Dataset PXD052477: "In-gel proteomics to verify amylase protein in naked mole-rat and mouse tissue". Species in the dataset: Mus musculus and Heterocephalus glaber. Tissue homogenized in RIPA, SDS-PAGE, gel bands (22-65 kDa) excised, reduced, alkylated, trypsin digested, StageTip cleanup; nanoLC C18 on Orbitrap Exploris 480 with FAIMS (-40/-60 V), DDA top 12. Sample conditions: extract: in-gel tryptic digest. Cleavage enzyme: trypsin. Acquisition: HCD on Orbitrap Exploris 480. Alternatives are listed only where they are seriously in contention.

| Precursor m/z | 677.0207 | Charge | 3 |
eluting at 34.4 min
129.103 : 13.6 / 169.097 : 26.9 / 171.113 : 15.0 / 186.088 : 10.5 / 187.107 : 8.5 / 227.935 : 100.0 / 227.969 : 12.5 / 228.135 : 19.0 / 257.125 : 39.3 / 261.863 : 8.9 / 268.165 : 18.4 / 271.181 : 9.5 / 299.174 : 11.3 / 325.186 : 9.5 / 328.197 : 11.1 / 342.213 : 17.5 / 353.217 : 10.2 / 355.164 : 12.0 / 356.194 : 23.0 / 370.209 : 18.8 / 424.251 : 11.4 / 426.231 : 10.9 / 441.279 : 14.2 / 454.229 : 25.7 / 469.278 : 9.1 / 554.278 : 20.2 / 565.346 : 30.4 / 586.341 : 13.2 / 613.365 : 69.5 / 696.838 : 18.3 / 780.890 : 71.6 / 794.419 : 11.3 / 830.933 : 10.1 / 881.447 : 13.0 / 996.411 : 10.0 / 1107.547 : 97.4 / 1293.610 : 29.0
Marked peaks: y1-H2O (129.103), int PA (169.097), b2 (171.113), int GGA (186.088), b3 (228.135), int GGAA (257.125), int AVP (268.165), b4 (299.174), int PAVG (325.186), a5 (342.213), b5 (370.209), a6 (441.279), int PAVGE (454.229), b6 (469.278), y10^2+ (554.278), y4 (565.346), y13^2+ (696.838), y15^2+ (780.890), y7 (794.419), y8 (881.447), y10 (1107.547), y12 (1293.610)
Candidate peptides:
1) LGGAAVPAVGEPESGGDYRVK, 0.99
PTMs: none; Calculated monoisotopic mass: 2028.0276 Da; Matched intensity: 63%; Bond coverage: 11 of 20; Protein: Small ribosomal subunit protein uS2m (Mrps2, A0AAX6PCT7); Organism: Heterocephalus glaber; Termini: one end was not made by the enzyme